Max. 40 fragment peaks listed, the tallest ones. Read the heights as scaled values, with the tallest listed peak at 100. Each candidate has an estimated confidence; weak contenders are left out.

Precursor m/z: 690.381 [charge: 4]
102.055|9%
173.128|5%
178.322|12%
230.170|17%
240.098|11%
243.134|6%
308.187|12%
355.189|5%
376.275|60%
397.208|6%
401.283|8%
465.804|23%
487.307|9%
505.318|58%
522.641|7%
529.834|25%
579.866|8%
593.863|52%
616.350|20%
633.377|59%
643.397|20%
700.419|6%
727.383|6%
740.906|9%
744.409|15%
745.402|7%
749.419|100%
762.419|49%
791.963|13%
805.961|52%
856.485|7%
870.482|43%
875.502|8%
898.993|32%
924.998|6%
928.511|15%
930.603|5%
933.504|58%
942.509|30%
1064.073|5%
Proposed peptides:
1. [TMT6plex]-TK[TMT6plex]LEQQVDD[Dehydrated]LEGSLEQEK[TMT6plex] - 45%
2. [TMT6plex]-TK[TMT6plex]LEQQVD[Dehydrated]DLEGSLEQEK[TMT6plex] - 45%
Measured neutral mass: 2757.495 Da
Annotated peaks (first sequence): 749.419 [b9++]; 376.275 [y1]; 633.377 [y3]; 505.318 [y2]; 933.504 [b13-H2O++]; 593.863 [b6++]; 805.961 [b10++]; 762.419 [y4]; 870.482 [b11++]; 898.993 [b12++]; 942.509 [b13++]; 529.834 [b5++]; 465.804 [b4++]; 616.350 [y3-NH3]; 643.397 [b7++]; 230.170 [whole tag]; 744.409 [y4-H2O]; 308.187 [y3-H2O++]; 740.906 [b9-NH3++]; 102.055 [imm. E]; 487.307 [y2-H2O]; 401.283 [b3++]; 875.502 [y5]; 243.134 [int. LE]; 930.603 [b4]

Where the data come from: The origin of the sample is Mus musculus. The sample: strain: C57BL/6J; material: quadriceps muscle; extract: TiO2 phosphopeptide enrichment (acetyl-lysine flow-through); sex: female; mixed groups: young, aged, aged + Corylin, pooled reference. Enzyme used for proteolysis: trypsin. The instrument in this experiment was Orbitrap Fusion Lumos.